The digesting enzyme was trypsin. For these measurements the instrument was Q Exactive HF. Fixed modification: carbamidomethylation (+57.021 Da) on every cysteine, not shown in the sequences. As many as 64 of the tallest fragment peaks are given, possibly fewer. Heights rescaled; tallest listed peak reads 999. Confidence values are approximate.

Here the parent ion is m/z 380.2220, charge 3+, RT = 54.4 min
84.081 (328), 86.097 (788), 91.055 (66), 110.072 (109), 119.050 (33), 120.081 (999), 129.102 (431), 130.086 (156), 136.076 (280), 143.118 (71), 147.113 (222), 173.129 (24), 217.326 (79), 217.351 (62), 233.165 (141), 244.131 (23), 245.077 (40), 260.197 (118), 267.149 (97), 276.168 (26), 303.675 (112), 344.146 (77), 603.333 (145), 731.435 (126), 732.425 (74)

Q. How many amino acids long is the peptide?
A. 9 residues in total.

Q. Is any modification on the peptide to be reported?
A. No modifications to list.

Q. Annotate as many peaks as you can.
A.
y1: 147.11
y2: 260.20
y5: 603.33
y6: 731.44
y1-18: 129.10
y1-17: 130.09
a2: 233.17
internal KD: 244.13
internal DE: 245.08
internal FK: 276.17
internal DEV: 344.15
imm. K-17: 84.08
imm. L/I: 86.10
imm. F: 120.08

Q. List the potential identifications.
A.
- LFFKDEVLK - high, 99%